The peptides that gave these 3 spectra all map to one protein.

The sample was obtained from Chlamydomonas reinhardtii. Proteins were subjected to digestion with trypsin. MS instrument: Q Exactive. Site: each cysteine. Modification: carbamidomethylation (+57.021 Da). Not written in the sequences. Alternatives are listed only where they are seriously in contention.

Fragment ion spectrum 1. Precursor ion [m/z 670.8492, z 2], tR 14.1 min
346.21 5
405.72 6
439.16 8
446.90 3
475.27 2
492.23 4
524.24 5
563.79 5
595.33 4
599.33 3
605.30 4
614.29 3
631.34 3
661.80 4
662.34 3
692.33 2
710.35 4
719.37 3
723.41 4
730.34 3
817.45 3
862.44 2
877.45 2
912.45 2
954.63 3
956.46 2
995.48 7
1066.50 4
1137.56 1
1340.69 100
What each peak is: 346.21: y4, 524.24: b5, 563.79: y12^2, 605.30: b6-H2O, 614.29: y13^2, 631.34: y7, 662.34: parent-NH3^2, 692.33: b7-H2O, 710.35: b7, 817.45: y9, 862.44: b9-H2O, 995.48: b10, 1066.50: b11, 1137.56: b12
Peptide candidates:
1. LTGDHVSVADAAGK - almost certain

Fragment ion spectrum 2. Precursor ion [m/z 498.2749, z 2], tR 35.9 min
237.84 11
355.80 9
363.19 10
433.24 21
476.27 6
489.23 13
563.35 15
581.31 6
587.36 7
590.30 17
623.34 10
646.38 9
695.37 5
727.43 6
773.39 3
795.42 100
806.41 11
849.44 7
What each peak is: 363.19: y3, 433.24: LTAF internal, 476.27: y4, 623.34: y5, 795.42: y7, 849.44: b8
Peptide candidates:
1. SLTAFLTDK - almost certain

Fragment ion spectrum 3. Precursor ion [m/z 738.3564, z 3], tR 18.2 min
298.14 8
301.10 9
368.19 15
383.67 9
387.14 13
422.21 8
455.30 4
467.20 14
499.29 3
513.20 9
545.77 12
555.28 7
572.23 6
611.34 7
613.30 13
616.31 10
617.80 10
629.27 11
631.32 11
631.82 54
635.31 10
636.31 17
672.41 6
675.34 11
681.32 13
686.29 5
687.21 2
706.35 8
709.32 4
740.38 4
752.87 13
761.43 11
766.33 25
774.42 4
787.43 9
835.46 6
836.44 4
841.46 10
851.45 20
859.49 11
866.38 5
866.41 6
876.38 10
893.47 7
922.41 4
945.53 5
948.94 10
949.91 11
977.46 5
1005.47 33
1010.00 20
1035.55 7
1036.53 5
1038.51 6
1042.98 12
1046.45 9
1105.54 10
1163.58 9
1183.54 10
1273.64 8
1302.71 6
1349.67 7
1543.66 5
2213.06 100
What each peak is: 383.67: b8^2, 499.29: y5-NH3, 513.20: b5, 545.77: b12-H2O^2, 672.41: y6, 681.32: a7, 709.32: b7, 752.87: y15^2, 766.33: b8, 787.43: y7, 841.46: y8-NH3, 922.41: b10, 948.94: b19^2, 1005.47: b20^2, 1010.00: y20^2, 1038.51: y21^2, 1105.54: y10, 1273.64: y12-H2O, 2213.06: parent
Peptide candidates:
1. HGASCPVGVGVSCSADRQALGK - almost certain

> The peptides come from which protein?
fumarate hydratase (CHLRE_06g254400v5, A8HYA9).

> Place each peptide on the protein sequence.
LTGDHVSVADAAGK (73-86), SLTAFLTDK (256-264), HGASCPVGVGVSCSADRQALGK (355-376).

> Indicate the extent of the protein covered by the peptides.
Coverage 8% (45/589 residues).